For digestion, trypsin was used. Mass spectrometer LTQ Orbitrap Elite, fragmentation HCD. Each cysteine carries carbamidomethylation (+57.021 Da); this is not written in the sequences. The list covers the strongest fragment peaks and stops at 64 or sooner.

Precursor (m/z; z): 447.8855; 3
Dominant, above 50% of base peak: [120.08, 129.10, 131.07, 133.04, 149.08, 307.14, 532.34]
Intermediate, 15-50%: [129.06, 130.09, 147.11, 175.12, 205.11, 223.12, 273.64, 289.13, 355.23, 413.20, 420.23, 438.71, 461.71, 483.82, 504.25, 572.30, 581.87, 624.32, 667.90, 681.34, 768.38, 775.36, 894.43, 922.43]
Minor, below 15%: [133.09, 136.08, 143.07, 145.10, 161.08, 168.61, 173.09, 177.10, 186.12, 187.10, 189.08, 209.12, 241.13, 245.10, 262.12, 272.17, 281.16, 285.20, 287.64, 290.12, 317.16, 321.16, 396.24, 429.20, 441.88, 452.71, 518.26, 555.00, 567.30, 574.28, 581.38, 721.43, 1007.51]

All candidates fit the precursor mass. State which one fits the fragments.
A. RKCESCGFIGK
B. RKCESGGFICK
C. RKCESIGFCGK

RKCESGGFICK, choice B. Per candidate, the matched b and y ions number 7 for A, 15 for B and 7 for C.

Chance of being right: 0.99
Identified fragments: {"Imm-F": 120.08, "y1-18": 129.10, "y1-17": 130.09, "Imm-C(cam)": 133.04, "y1": 147.11, "b3^2+": 223.12, "int. GGF": 262.12, "b2": 285.20, "b4^2+": 287.64, "y2-18": 289.13, "y2-17": 290.12, "y2": 307.14, "y3": 420.23, "p-18^3+": 441.88, "b8-18^2+": 452.71, "b8^2+": 461.71, "b9^2+": 518.26, "y4": 567.30, "b4": 574.28, "y5": 624.32, "y6": 681.34, "y7": 768.38, "b7": 775.36, "a8": 894.43, "b8": 922.43}